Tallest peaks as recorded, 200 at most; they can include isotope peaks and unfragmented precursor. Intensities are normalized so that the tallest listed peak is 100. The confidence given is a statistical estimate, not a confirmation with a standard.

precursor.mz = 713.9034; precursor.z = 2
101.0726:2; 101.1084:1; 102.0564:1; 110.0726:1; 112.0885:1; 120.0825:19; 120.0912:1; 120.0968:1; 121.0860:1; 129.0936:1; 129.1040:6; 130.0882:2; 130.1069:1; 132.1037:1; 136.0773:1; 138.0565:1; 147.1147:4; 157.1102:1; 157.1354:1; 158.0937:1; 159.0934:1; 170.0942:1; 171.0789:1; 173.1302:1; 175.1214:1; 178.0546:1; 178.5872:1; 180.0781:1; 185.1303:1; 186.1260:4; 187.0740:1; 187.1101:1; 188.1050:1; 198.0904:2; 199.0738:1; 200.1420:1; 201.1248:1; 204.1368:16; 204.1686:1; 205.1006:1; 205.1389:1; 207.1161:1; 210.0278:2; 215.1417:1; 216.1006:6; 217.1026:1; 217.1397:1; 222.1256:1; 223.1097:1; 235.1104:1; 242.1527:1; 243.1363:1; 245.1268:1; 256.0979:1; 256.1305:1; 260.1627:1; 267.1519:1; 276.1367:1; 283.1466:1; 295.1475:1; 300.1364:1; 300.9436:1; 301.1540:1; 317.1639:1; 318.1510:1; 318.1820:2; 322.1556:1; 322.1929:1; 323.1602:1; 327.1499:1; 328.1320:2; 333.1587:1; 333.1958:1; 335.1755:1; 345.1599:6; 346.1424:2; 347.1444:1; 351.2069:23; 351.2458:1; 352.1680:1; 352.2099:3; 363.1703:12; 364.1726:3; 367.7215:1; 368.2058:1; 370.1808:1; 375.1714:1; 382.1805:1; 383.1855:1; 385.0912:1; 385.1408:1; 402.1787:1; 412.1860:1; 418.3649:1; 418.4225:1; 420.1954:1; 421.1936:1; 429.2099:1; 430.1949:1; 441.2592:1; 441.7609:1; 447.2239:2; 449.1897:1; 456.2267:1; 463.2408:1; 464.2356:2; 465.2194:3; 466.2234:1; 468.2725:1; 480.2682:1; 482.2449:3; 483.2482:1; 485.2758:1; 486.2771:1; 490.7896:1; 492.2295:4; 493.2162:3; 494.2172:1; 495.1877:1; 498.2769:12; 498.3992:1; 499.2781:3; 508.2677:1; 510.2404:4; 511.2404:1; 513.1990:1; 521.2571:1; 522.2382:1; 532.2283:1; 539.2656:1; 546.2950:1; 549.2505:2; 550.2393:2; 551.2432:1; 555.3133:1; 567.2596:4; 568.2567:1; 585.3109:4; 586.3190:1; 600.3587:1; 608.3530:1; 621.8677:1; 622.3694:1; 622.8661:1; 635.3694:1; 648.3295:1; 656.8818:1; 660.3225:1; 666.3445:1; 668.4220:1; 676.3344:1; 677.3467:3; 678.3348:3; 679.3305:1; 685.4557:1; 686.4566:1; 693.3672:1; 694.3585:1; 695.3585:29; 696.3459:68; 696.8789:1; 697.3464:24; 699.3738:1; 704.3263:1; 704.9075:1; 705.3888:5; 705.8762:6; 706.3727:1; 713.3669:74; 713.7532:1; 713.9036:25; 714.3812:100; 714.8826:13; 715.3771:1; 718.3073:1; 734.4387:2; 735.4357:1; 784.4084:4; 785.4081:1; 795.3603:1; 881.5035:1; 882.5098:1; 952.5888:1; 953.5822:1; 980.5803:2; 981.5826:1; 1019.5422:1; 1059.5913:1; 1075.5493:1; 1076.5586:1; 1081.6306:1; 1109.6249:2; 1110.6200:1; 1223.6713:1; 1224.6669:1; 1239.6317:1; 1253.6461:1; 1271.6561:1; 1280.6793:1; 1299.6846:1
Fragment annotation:
  147.1147 y1 +K
  204.1368 y2 +G
  318.1820 y3 +N
  447.2239 y4 +E
  546.2950 y5 +V
  693.3672 y6 +F
  1059.5913 y10
  608.3530 y11²⁺ +R
  656.8818 y12²⁺ +P
  368.2058 b3 +NPR
  635.3694 b6 +PAV
  734.4387 b7 +V
  367.7215 b7²⁺
  881.5035 b8 +F
  441.2592 b8²⁺
  980.5803 b9 +V
  490.7896 b9²⁺
  1109.6249 b10 +E
  555.3133 b10²⁺
  1223.6713 b11 +N
  1280.6793 b12 +G
  129.1040 y1-H2O
  130.0882 y1-NH3
  186.1260 y2-H2O
  187.1101 y2-NH3
  301.1540 y3-NH3
  429.2099 y4-H2O
  430.1949 y4-NH3
  676.3344 y6-NH3
  952.5888 a9
  1081.6306 a10
  705.3888 prec-NH3²⁺
  713.9036 prec²⁺
  101.1084 imm. K
  102.0564 imm. E
  112.0885 imm. R-NH3
  120.0825 imm. F
  121.0860 imm. F+i
  130.1069 y1-H2O+i
  205.1389 y2+i
  441.7609 b8²⁺+i
  735.4357 b7+i
  882.5098 b8+i
  981.5826 b9+i
  1110.6200 b10+i
  1224.6669 b11+i
Sequence: NPRPAVVFVENGK - 0.99
PTMs: none; Elemental formula: C64H103N19O18; Calculated mass: 1425.7728 Da; Bonds covered: 10 of 12; Order not shown by the fragments: P4-V6

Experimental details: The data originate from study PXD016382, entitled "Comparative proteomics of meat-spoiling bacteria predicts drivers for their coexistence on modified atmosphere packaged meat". Conditions of this sample: material: bacterial cells; medium: meat simulation medium; time: exponential growth phase. Cleavage enzyme: trypsin. Note that the data were acquired on Q Exactive HF-X with HCD fragmentation.